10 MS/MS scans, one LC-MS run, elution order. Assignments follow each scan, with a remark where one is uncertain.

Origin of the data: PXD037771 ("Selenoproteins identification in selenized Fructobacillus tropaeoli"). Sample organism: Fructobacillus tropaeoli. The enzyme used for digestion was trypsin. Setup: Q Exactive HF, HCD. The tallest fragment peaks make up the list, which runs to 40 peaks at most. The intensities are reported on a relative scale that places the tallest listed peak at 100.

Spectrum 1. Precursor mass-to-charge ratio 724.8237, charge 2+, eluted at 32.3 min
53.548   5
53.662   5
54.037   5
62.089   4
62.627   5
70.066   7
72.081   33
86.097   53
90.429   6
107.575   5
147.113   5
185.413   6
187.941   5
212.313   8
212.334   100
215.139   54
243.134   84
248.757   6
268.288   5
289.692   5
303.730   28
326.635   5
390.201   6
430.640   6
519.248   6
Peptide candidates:
- LEVSQDEEENEK, probability 0.55
Fragment ions:
53.548   5 (unknown)
53.662   5 (unknown)
54.037   5 (unknown)
62.089   4 (unknown)
62.627   5 (unknown)
70.066   7 (unknown)
72.081   33 (V immonium)
86.097   53 (L/I immonium)
90.429   6 (unknown)
107.575   5 (unknown)
147.113   5 (y1)
185.413   6 (unknown)
187.941   5 (unknown)
212.313   8 (unknown)
212.334   100 (unknown)
215.139   54 (a2)
243.134   84 (b2)
248.757   6 (unknown)
268.288   5 (unknown)
289.692   5 (unknown)
303.730   28 (unknown)
326.635   5 (unknown)
390.201   6 (y3)
430.640   6 (unknown)
519.248   6 (y4)

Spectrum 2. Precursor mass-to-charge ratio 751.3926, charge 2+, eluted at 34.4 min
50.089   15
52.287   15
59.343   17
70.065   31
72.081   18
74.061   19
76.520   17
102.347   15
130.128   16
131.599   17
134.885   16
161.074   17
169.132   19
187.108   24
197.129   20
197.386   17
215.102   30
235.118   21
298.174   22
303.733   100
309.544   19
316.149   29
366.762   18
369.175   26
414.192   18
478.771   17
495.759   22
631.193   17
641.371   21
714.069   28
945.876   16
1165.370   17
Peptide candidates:
- DVTPVPHN(deam)GSRPPK, probability 0.30
Fragment ions:
50.089   15 (unknown)
52.287   15 (unknown)
59.343   17 (unknown)
70.065   31 (P immonium)
72.081   18 (V immonium)
74.061   19 (T immonium)
76.520   17 (unknown)
102.347   15 (unknown)
130.128   16 (unknown)
131.599   17 (unknown)
134.885   16 (unknown)
161.074   17 (unknown)
169.132   19 (unknown)
187.108   24 (a2)
197.129   20 (unknown)
197.386   17 (unknown)
215.102   30 (b2)
235.118   21 (unknown)
298.174   22 (int. VTP)
303.733   100 (unknown)
309.544   19 (unknown)
316.149   29 (b3)
366.762   18 (unknown)
369.175   26 (unknown)
414.192   18 (unknown)
478.771   17 (unknown)
495.759   22 (y9^2)
631.193   17 (unknown)
641.371   21 (y6)
714.069   28 (unknown)
945.876   16 (unknown)
1165.370   17 (unknown)

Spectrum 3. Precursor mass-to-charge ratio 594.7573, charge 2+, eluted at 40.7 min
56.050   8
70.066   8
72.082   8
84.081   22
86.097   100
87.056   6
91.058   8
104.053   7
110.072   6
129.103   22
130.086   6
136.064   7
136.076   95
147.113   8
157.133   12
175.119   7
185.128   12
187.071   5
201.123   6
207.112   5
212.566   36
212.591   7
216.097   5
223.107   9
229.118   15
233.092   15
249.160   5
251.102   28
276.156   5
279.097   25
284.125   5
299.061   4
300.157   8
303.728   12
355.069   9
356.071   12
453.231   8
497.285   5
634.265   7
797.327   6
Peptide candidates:
- YDLYDNEEK, probability 0.85
Chemical formula: C52H73N11O21; Share of listed intensity explained: 60%; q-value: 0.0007; Protein: ribonucleoside-diphosphate reductase (nrdF, A0A3F3HC31); Specificity: one end was not made by the enzyme
Fragment ions:
56.050   8 (unknown)
70.066   8 (unknown)
72.082   8 (unknown)
84.081   22 (K-NH3 immonium)
86.097   100 (L/I immonium)
87.056   6 (N immonium)
91.058   8 (unknown)
104.053   7 (unknown)
110.072   6 (unknown)
129.103   22 (y1-H2O)
130.086   6 (y1-NH3)
136.064   7 (unknown)
136.076   95 (Y immonium)
147.113   8 (y1)
157.133   12 (unknown)
175.119   7 (unknown)
185.128   12 (unknown)
187.071   5 (unknown)
201.123   6 (int. DL-CO)
207.112   5 (unknown)
212.566   36 (unknown)
212.591   7 (unknown)
216.097   5 (unknown)
223.107   9 (unknown)
229.118   15 (int. DL)
233.092   15 (unknown)
249.160   5 (unknown)
251.102   28 (a2)
276.156   5 (y2)
279.097   25 (b2)
284.125   5 (unknown)
299.061   4 (unknown)
300.157   8 (unknown)
303.728   12 (unknown)
355.069   9 (unknown)
356.071   12 (unknown)
453.231   8 (unknown)
497.285   5 (unknown)
634.265   7 (y5)
797.327   6 (y6)

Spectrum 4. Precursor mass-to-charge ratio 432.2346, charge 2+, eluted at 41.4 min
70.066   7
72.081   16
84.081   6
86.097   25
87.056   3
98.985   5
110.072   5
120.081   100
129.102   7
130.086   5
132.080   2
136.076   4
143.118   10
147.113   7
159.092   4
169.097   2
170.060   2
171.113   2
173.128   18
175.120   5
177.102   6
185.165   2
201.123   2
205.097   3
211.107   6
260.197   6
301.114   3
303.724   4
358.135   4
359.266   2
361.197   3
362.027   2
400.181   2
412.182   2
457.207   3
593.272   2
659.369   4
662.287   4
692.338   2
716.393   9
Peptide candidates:
- FGGNEVLK, probability 0.80
Fragment ions:
70.066   7 (unknown)
72.081   16 (V immonium)
84.081   6 (K-NH3 immonium)
86.097   25 (L/I immonium)
87.056   3 (N immonium)
98.985   5 (unknown)
110.072   5 (unknown)
120.081   100 (F immonium)
129.102   7 (y1-H2O)
130.086   5 (y1-NH3)
132.080   2 (unknown)
136.076   4 (unknown)
143.118   10 (unknown)
147.113   7 (y1)
159.092   4 (unknown)
169.097   2 (unknown)
170.060   2 (unknown)
171.113   2 (unknown)
173.128   18 (unknown)
175.120   5 (unknown)
177.102   6 (a2)
185.165   2 (unknown)
201.123   2 (unknown)
205.097   3 (b2)
211.107   6 (unknown)
260.197   6 (y2)
301.114   3 (int. GNE)
303.724   4 (unknown)
358.135   4 (int. GGNE)
359.266   2 (y3)
361.197   3 (unknown)
362.027   2 (unknown)
400.181   2 (int. GNEV)
412.182   2 (unknown)
457.207   3 (unknown)
593.272   2 (unknown)
659.369   4 (y6)
662.287   4 (unknown)
692.338   2 (unknown)
716.393   9 (y7)

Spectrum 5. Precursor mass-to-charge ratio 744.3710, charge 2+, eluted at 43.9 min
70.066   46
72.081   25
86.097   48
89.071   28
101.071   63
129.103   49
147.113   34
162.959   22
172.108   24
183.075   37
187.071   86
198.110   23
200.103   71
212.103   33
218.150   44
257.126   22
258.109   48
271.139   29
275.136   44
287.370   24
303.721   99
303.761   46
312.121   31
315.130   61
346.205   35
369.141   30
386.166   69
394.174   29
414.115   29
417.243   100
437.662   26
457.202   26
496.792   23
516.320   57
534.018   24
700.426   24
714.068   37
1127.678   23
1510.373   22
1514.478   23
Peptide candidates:
- AN(deam)AQAESDAIVAQAK, probability 0.98
Chemical formula: C61H102N18O25; Share of listed intensity explained: 51%; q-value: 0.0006; Protein: Exopolysaccharide export protein/domain GumC/Wzc1 (GumC) (R53137_KAKDMLNK_00104, A0ABN9YNG7)
Fragment ions:
70.066   46 (unknown)
72.081   25 (V immonium)
86.097   48 (L/I immonium)
89.071   28 (unknown)
101.071   63 (Q immonium)
129.103   49 (y1-H2O)
147.113   34 (y1)
162.959   22 (unknown)
172.108   24 (unknown)
183.075   37 (unknown)
187.071   86 (b2)
198.110   23 (unknown)
200.103   71 (unknown)
212.103   33 (unknown)
218.150   44 (y2)
257.126   22 (unknown)
258.109   48 (b3)
271.139   29 (int. AQA)
275.136   44 (unknown)
287.370   24 (unknown)
303.721   99 (unknown)
303.761   46 (unknown)
312.121   31 (unknown)
315.130   61 (int. N(deam)AQ)
346.205   35 (y3)
369.141   30 (b4-NH3)
386.166   69 (b4)
394.174   29 (unknown)
414.115   29 (unknown)
417.243   100 (y4)
437.662   26 (unknown)
457.202   26 (b5)
496.792   23 (unknown)
516.320   57 (y5)
534.018   24 (unknown)
700.426   24 (y7)
714.068   37 (unknown)
1127.678   23 (unknown)
1510.373   22 (unknown)
1514.478   23 (unknown)

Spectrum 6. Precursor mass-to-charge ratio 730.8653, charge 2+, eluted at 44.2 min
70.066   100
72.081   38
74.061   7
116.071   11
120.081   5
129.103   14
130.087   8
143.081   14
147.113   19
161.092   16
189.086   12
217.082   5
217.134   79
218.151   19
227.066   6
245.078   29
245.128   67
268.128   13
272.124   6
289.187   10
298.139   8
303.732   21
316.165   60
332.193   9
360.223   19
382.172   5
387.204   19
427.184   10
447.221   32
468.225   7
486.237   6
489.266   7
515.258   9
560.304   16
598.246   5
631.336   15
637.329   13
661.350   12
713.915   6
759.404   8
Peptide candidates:
- EDVTNGAITIN(deam)GQK, probability 0.90
Chemical formula: C60H101N17O25; Share of listed intensity explained: 27%; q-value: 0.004; Protein: Tyrosine--tRNA ligase (tyrS, A0A3F3HG44)
Fragment ions:
70.066   100 (unknown)
72.081   38 (V immonium)
74.061   7 (T immonium)
116.071   11 (unknown)
120.081   5 (unknown)
129.103   14 (y1-H2O)
130.087   8 (y1-NH3)
143.081   14 (unknown)
147.113   19 (y1)
161.092   16 (unknown)
189.086   12 (unknown)
217.082   5 (a2)
217.134   79 (unknown)
218.151   19 (unknown)
227.066   6 (b2-H2O)
245.078   29 (b2)
245.128   67 (unknown)
268.128   13 (unknown)
272.124   6 (unknown)
289.187   10 (unknown)
298.139   8 (unknown)
303.732   21 (unknown)
316.165   60 (unknown)
332.193   9 (y3)
360.223   19 (unknown)
382.172   5 (unknown)
387.204   19 (unknown)
427.184   10 (b4-H2O)
447.221   32 (y4)
468.225   7 (unknown)
486.237   6 (unknown)
489.266   7 (unknown)
515.258   9 (unknown)
560.304   16 (y5)
598.246   5 (b6-H2O)
631.336   15 (unknown)
637.329   13 (unknown)
661.350   12 (y6)
713.915   6 (unknown)
759.404   8 (unknown)

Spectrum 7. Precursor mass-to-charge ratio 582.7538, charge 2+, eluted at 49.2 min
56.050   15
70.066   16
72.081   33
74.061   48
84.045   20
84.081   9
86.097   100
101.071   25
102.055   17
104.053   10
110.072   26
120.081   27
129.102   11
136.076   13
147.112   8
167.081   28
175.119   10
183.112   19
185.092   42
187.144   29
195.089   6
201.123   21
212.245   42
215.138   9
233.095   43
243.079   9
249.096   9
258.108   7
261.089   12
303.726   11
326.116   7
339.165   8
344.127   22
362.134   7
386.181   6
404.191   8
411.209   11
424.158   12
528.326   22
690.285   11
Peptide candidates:
- EMTLNDGHTF, probability 0.65
Fragment ions:
56.050   15 (unknown)
70.066   16 (unknown)
72.081   33 (unknown)
74.061   48 (T immonium)
84.045   20 (E-H2O immonium)
84.081   9 (unknown)
86.097   100 (L/I immonium)
101.071   25 (unknown)
102.055   17 (a1)
104.053   10 (M immonium)
110.072   26 (H immonium)
120.081   27 (F immonium)
129.102   11 (unknown)
136.076   13 (unknown)
147.112   8 (unknown)
167.081   28 (unknown)
175.119   10 (unknown)
183.112   19 (unknown)
185.092   42 (unknown)
187.144   29 (unknown)
195.089   6 (unknown)
201.123   21 (unknown)
212.245   42 (unknown)
215.138   9 (unknown)
233.095   43 (a2)
243.079   9 (b2-H2O)
249.096   9 (unknown)
258.108   7 (unknown)
261.089   12 (b2)
303.726   11 (unknown)
326.116   7 (unknown)
339.165   8 (unknown)
344.127   22 (b3-H2O)
362.134   7 (b3)
386.181   6 (y3-H2O)
404.191   8 (y3)
411.209   11 (unknown)
424.158   12 (int. NDGH)
528.326   22 (unknown)
690.285   11 (y6)

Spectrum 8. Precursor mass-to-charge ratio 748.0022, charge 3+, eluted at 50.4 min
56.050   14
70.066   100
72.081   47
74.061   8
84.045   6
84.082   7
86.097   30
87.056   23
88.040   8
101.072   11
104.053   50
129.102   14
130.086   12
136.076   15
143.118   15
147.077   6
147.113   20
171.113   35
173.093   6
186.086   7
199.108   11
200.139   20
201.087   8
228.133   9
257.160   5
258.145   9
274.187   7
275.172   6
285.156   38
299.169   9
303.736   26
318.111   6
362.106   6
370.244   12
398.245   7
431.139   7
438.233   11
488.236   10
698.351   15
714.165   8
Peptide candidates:
- VANIAEDDMADPTNSPYYQK, probability 0.90
Chemical formula: C96H144N24O36S; Share of listed intensity explained: 88%; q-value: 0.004; Protein: Ribosome-binding ATPase YchF (ychF, A0A3F3H1Q0); Specificity: one end was not made by the enzyme
Fragment ions:
56.050   14 (unknown)
70.066   100 (P immonium)
72.081   47 (V immonium)
74.061   8 (y1^2)
84.045   6 (E-H2O immonium)
84.082   7 (K-NH3 immonium)
86.097   30 (L/I immonium)
87.056   23 (N immonium)
88.040   8 (D immonium)
101.072   11 (Q immonium)
104.053   50 (M immonium)
129.102   14 (y1-H2O)
130.086   12 (y1-NH3)
136.076   15 (Y immonium)
143.118   15 (a2)
147.077   6 (unknown)
147.113   20 (y1)
171.113   35 (b2)
173.093   6 (int. AE-CO)
186.086   7 (int. AN)
199.108   11 (int. PT)
200.139   20 (int. NI-CO)
201.087   8 (int. AE)
228.133   9 (int. NI)
257.160   5 (a3)
258.145   9 (y2-NH3)
274.187   7 (unknown)
275.172   6 (y2)
285.156   38 (b3)
299.169   9 (int. ANI)
303.736   26 (unknown)
318.111   6 (int. DMA)
362.106   6 (unknown)
370.244   12 (a4)
398.245   7 (b4)
431.139   7 (int. AEDD)
438.233   11 (y3)
488.236   10 (unknown)
698.351   15 (y5)
714.165   8 (unknown)

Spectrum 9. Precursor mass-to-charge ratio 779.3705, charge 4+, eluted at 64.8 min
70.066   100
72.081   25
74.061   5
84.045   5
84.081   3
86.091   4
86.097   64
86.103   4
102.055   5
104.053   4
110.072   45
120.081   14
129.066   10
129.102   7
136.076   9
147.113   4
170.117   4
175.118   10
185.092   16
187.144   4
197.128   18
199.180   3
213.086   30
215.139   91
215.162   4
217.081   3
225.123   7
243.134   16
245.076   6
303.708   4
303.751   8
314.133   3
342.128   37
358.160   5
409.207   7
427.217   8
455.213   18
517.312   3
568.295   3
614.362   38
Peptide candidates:
- EIPDEILDQYHDGGFQSVN(deam)FGHPTIQR selected as M+1, probability 0.30
- EIPDEILDQ(deam)YHDGGFQSVNFGHPTIQR selected as M+1, probability 0.15
- EIPDEILDQYHDGGFQ(deam)SVNFGHPTIQR selected as M+1, probability 0.15
Fragment ions under the best match:
70.066   100 (P immonium)
72.081   25 (V immonium)
74.061   5 (T immonium)
84.045   5 (E-H2O immonium)
84.081   3 (unknown)
86.091   4 (unknown)
86.097   64 (L/I immonium)
86.103   4 (unknown)
102.055   5 (a1)
104.053   4 (unknown)
110.072   45 (H immonium)
120.081   14 (F immonium)
129.066   10 (unknown)
129.102   7 (unknown)
136.076   9 (Y immonium)
147.113   4 (unknown)
170.117   4 (unknown)
175.118   10 (y1)
185.092   16 (int. PD-CO)
187.144   4 (unknown)
197.128   18 (unknown)
199.180   3 (unknown)
213.086   30 (int. PD)
215.139   91 (a2)
215.162   4 (unknown)
217.081   3 (int. DE-CO)
225.123   7 (b2-H2O)
243.134   16 (b2)
245.076   6 (int. DE)
303.708   4 (unknown)
303.751   8 (unknown)
314.133   3 (unknown)
342.128   37 (int. PDE)
358.160   5 (int. DEI)
409.207   7 (unknown)
427.217   8 (a4)
455.213   18 (b4)
517.312   3 (y4)
568.295   3 (int. PDEIL)
614.362   38 (y5)

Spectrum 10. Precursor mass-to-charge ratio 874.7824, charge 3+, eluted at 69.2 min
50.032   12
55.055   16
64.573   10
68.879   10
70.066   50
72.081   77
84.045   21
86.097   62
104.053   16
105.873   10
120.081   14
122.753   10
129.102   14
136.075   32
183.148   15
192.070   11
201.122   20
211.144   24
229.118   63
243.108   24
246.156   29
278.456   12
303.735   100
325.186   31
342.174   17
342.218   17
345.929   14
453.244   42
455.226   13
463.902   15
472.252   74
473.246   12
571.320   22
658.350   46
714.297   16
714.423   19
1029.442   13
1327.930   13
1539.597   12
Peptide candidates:
- VEVEYYGAMVPLNQVASISVPEAR selected as M+1, probability 0.60
Fragment ions:
50.032   12 (unknown)
55.055   16 (unknown)
64.573   10 (unknown)
68.879   10 (unknown)
70.066   50 (P immonium)
72.081   77 (V immonium)
84.045   21 (E-H2O immonium)
86.097   62 (L/I immonium)
104.053   16 (M immonium)
105.873   10 (unknown)
120.081   14 (unknown)
122.753   10 (unknown)
129.102   14 (unknown)
136.075   32 (Y immonium)
183.148   15 (int. PL-CO)
192.070   11 (unknown)
201.122   20 (a2)
211.144   24 (int. PL)
229.118   63 (b2)
243.108   24 (int. NQ)
246.156   29 (y2)
278.456   12 (unknown)
303.735   100 (unknown)
325.186   31 (int. PLN)
342.174   17 (int. NQV)
342.218   17 (unknown)
345.929   14 (unknown)
453.244   42 (int. PLNQ)
455.226   13 (y4-NH3)
463.902   15 (unknown)
472.252   74 (y4)
473.246   12 (unknown)
571.320   22 (y5)
658.350   46 (y6)
714.297   16 (unknown)
714.423   19 (unknown)
1029.442   13 (unknown)
1327.930   13 (unknown)
1539.597   12 (unknown)